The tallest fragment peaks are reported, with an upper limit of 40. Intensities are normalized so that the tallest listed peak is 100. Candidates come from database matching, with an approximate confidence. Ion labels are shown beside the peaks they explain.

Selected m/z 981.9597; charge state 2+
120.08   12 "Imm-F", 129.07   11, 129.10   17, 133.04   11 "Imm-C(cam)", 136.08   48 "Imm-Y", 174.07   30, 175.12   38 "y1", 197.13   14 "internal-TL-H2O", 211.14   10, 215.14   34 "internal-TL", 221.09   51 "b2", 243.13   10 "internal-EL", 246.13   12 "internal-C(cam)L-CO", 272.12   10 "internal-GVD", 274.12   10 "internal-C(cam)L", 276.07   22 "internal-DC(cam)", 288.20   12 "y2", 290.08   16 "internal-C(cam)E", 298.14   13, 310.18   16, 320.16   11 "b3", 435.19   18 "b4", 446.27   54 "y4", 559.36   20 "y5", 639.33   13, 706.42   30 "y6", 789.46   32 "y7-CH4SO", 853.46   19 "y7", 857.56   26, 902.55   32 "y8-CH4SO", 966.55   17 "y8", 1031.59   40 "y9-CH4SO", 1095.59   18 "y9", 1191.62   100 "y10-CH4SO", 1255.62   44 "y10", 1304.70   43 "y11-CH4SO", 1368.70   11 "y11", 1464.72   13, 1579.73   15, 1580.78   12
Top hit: YGVDC(cam)LC(cam)ELM(ox)FLGTLR - 99%
Formula: C85H135N21O26S3
Monoisotopic mass: 1961.9049 Da
Precursor error: -0.0 ppm
Share of listed intensity explained: 82%
Bond coverage: 13 of 15
Neutral mass: 1961.905 Da

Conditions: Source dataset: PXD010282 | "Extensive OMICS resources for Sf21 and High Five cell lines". Organisms in this study: Spodoptera frugiperda and Trichoplusia ni. Conditions of this sample: strain: Sf21; material: cells; extract: tryptic peptides, high pH reversed-phase prefractionated; method: MaxQuant Andromeda peak list, HCD FTMS. Digest: trypsin. The peak lists were processed by MaxQuant, which moves fragments of known charge to their 1+ m/z.